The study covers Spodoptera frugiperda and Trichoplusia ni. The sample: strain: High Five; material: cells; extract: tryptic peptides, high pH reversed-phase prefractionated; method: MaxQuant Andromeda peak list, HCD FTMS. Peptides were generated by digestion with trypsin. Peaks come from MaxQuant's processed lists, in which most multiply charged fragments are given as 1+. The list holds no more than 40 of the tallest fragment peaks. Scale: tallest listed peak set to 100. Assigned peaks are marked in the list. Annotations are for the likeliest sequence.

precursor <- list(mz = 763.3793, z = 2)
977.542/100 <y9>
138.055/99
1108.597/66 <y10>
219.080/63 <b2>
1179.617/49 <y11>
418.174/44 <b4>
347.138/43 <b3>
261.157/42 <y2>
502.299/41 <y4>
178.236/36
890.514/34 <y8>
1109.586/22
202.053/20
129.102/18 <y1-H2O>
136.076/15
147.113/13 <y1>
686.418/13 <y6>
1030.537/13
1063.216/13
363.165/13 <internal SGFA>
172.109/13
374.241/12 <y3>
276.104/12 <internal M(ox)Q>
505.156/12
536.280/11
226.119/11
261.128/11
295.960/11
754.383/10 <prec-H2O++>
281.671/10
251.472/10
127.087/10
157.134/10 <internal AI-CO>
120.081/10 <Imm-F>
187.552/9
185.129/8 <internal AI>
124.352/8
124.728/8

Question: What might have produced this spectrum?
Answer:
  AM(ox)QAMSGFAIQLNK (almost certain, 99%)

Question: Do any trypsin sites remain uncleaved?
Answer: No site was missed.

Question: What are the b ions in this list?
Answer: b2, b3 and b4.

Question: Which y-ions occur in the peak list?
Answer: y1, y2, y3, y4, y6, y8, y9, y10 and y11.